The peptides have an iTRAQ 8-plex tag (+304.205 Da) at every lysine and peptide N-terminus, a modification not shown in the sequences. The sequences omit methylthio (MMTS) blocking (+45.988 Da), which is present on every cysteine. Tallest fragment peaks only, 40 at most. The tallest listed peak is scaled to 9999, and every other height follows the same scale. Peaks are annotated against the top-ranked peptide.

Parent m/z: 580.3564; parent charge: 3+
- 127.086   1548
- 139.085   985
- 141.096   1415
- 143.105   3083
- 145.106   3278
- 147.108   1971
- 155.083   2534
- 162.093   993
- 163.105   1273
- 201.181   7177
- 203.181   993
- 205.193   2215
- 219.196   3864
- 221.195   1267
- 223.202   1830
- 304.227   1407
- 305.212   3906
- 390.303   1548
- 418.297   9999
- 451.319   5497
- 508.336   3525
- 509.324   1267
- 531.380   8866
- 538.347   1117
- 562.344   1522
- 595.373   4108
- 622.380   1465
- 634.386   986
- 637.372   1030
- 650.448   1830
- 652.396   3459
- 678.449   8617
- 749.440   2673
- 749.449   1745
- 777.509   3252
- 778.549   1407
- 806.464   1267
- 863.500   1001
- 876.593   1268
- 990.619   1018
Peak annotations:
127.086 GP-CO internal
155.083 GP internal
305.212 cleaved tag
390.303 a1
418.297 b1
451.319 y1
508.336 y2
531.380 b2
595.373 y3
634.386 y4-H2O
650.448 a3
652.396 y4
678.449 b3
749.449 y5
777.509 b4
806.464 y6
863.500 y7
876.593 b5
990.619 b7
Top candidate: IIFVVGGPGSGK - 0.90
Modifications: only the fixed ones
Formula: C67[13C]14H135N19[15N]2O20
Theoretical neutral mass: 1738.0603 Da
Precursor error: -7.4 ppm
Share of listed intensity explained: 61%
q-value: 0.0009
From protein: Adenylate kinase isoenzyme 1 (AK1, P00568)
Taxon: Homo sapiens
Observed mass: 1738.047 Da
Stretches of unproven order: none

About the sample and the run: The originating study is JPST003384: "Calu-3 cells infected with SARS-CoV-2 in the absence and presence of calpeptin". The sample was sourced from Homo sapiens. Sample details: strain: Calu-3; material: cells. Proteolytic enzyme: trypsin. Source instrument: TripleTOF 5600.